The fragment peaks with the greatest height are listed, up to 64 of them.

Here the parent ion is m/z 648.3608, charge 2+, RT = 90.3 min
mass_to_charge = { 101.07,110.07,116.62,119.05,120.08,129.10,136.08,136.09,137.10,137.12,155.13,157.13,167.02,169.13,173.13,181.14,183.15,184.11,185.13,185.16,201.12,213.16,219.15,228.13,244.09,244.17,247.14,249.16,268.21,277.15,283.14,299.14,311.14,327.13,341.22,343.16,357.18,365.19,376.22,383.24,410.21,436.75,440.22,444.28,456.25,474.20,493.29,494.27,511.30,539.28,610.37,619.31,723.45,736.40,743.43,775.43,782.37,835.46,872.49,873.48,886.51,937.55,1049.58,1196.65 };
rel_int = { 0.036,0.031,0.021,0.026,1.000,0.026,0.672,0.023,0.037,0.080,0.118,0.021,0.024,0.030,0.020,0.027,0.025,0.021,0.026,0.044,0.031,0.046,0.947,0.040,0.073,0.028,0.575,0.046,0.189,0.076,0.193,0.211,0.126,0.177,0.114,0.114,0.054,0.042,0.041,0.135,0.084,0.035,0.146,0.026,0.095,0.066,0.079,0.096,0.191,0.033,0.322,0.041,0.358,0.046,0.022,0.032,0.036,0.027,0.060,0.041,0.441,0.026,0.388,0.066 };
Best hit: VFYYLVQDLK(+8)
Confidence in the match: 99%
Mods: a heavy SILAC label on K10
Theoretical neutral mass: 1294.7053 Da
Precursor mass error: +1.4 ppm
Bonds covered: 9 of 9
Explained peaks: immonium Q 101.07, immonium F 120.08, immonium Y 136.08, y1-H2O 137.12, y1 155.13, int LV-CO 185.16, int LV 213.16, a2 219.15, int VQ 228.13, int QD 244.09, b2 247.14, int YL-CO 249.16, y2 268.21, int YL 277.15, int FY-CO 283.14, int YY-CO 299.14, int FY 311.14, int YY 327.13, int LVQ 341.22, int VQD 343.16, int QDL 357.18, int YLV 376.22, y3 383.24, b3 410.21, int YYL 440.22, int LVQD 456.25, int FYY 474.20, y4-H2O 493.29, y4-NH3 494.27, y4 511.30, y5 610.37, y6 723.45, y7 886.51, y8 1049.58, y9 1196.65

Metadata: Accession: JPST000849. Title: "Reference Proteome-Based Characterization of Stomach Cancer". Origin (species): Homo sapiens. Recorded for this sample: strain: SNU-1; material: cells; health: stomach cancer; fraction: fraction 7. Protein digestion was performed with trypsin. The instrument was Q Exactive, and the fragmentation method was HCD.